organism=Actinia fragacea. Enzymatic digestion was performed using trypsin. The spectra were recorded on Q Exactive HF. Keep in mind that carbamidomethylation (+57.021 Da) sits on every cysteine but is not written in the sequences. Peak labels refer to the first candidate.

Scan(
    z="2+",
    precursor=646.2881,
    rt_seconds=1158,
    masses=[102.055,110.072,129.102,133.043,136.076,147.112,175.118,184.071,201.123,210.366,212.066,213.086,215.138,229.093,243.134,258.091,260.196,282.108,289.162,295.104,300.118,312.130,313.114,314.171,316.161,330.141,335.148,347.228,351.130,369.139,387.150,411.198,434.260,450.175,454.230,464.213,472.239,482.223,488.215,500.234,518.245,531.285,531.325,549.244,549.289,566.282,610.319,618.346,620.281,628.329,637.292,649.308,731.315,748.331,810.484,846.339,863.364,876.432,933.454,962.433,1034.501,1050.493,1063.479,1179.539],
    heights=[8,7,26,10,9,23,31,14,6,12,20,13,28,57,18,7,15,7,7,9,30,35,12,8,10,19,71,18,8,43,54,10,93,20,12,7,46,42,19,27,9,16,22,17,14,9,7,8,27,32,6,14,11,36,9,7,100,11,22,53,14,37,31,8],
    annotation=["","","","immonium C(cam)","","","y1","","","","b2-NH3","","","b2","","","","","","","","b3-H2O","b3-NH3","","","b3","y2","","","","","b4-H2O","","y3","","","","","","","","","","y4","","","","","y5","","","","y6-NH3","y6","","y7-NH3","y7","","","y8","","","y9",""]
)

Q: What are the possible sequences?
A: NNTVDQAVDCR
Certainty: confident, 99%

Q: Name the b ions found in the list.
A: b2 and b3.

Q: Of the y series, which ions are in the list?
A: y1, y2, y3, y4, y5, y6, y7, y8 and y9.

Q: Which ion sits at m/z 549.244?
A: That's y4 at m/z 549.244, in other words the last 4 residues (VDCR), charge 1+.

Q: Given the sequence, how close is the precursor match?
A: We calculate m/z 646.2884, so the error is -0.5 ppm.